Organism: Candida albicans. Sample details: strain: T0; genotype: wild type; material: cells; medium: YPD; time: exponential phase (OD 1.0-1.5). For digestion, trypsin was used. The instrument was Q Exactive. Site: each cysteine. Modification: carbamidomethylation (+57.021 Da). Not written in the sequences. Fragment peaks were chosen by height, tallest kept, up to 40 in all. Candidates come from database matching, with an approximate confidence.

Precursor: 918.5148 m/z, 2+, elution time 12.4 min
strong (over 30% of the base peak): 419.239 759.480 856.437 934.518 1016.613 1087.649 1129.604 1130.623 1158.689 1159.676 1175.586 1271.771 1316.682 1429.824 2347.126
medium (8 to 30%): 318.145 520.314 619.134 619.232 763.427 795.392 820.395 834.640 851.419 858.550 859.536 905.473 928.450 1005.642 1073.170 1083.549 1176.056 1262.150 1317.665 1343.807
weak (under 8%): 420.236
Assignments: 759.480 is y7 | 858.550 is y8 +V | 1016.613 is y10 +SA | 1087.649 is y11 +A | 1158.689 is y12 +A | 1271.771 is y13 +I | 318.145 is b3-H2O
First choice: YATASAIAASAVTSLVLAR (probable, 90%)
Mods: none
Precursor error: -0.1 ppm
Cleavages seen: 6 of 18
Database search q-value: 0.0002
From protein: Large ribosomal subunit protein uL4 (RPL4B, A0A1D8PFV1)
Protein's organism: Candida albicans
Observed mass: 1835.015 Da
Order not shown by the fragments: Y1-A6, S10-A11, T13-R19